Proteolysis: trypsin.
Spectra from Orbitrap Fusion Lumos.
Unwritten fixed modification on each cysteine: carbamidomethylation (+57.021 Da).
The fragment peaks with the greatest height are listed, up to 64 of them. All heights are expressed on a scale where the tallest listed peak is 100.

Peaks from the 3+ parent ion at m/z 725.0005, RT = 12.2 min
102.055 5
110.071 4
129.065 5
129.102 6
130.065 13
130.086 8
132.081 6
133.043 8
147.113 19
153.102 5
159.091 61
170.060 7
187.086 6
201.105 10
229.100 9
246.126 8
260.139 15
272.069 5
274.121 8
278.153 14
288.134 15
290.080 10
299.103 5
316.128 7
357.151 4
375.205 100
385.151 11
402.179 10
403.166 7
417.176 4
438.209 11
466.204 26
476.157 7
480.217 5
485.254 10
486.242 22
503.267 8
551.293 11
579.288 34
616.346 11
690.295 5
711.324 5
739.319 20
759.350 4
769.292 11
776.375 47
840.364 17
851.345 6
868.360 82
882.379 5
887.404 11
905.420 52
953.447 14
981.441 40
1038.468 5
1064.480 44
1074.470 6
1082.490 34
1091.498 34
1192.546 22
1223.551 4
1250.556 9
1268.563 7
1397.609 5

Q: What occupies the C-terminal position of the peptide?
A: K = lysine.

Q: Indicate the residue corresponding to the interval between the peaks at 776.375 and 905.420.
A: gap=129.045; residue=glutamate (E); residue mass=129.043

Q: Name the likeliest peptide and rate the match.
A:
#1 VNDHICEITWECLQPMK	99%

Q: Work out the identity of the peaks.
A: 147.113 (y1), 278.153 (y2), 375.205 (y3), 503.267 (y4), 616.346 (y5), 776.375 (y6), 905.420 (y7), 1091.498 (y8), 1192.546 (y9), 466.204 (b4), 579.288 (b5), 739.319 (b6), 868.360 (b7), 981.441 (b8), 1082.490 (b9), 1268.563 (b10), 1397.609 (b11), 129.102 (y1-H2O), 130.086 (y1-NH3), 485.254 (y4-H2O), 486.242 (y4-NH3), 759.350 (y6-NH3), 887.404 (y7-H2O), 1074.470 (y8-NH3), 1064.480 (b9-H2O), 1250.556 (b10-H2O), 438.209 (a4), 551.293 (a5), 711.324 (a6), 840.364 (a7), 953.447 (a8), 201.105 (PM-CO internal), 229.100 (PM internal), 246.126 (IC-CO internal), 260.139 (TW-CO internal), 272.069 (CE-H2O internal), 274.121 (IC internal), 288.134 (TW internal), 290.080 (CE internal), 316.128 (WE internal), 385.151 (ICE-H2O internal), 402.179 (CLQ internal), 403.166 (ICE internal), 417.176 (TWE internal), 476.157 (WEC internal), 480.217 (NDHI internal), 102.055 (immonium E), 110.071 (immonium H), 133.043 (immonium C(cam)), 159.091 (immonium W)

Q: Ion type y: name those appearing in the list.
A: y1, y2, y3, y4, y5, y6, y7, y8 and y9.